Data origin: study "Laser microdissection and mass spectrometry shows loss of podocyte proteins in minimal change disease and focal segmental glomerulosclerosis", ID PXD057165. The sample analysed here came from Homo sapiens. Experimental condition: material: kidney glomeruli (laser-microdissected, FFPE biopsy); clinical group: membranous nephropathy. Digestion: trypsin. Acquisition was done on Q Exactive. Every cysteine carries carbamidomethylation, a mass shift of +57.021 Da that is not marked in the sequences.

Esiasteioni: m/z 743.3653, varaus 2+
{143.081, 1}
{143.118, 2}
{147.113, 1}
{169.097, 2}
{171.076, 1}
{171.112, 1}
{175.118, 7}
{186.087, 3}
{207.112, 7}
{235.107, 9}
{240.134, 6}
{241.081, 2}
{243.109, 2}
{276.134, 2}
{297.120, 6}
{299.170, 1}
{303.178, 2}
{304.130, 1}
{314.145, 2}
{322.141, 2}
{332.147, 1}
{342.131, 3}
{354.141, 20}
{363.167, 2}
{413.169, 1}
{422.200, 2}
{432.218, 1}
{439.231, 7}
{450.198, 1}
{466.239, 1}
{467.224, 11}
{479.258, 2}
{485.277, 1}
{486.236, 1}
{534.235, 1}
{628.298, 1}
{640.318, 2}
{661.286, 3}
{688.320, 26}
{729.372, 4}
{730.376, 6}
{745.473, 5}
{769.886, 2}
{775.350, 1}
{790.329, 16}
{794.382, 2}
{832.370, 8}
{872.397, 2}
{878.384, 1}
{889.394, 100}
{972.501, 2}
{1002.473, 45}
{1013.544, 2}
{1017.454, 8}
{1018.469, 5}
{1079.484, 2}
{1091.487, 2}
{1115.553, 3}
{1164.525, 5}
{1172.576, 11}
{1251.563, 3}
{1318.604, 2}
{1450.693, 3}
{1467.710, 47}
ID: QGQGLLGGSPGCGAAR
Certainty: high, 99%
PTMs: only the fixed ones | Chemical formula: C59H100N22O21S | Calculated monoisotopic mass: 1484.7154 Da | Precursor mass error: +0.4 ppm | Intensity explained: 58% | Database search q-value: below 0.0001 | Taxon: Homo sapiens | Precursor neutral mass: 1484.716 Da | Order taken from the database: Q1-G2, P10-A15
Matched peaks: {"143.081": "int(AA)", "143.118": "int(GL-28)", "171.112": "int(GL)", "175.118": "y1", "186.087": "b2", "243.109": "int(GQG)", "297.120": "b3-17", "299.170": "int(QGL)", "314.145": "b3", "354.141": "b4-17", "466.239": "b5-18", "467.224": "b5-17", "688.320": "y7", "775.350": "y8", "832.370": "y9", "889.394": "y10", "1002.473": "y11", "1115.553": "y12", "1172.576": "y13"}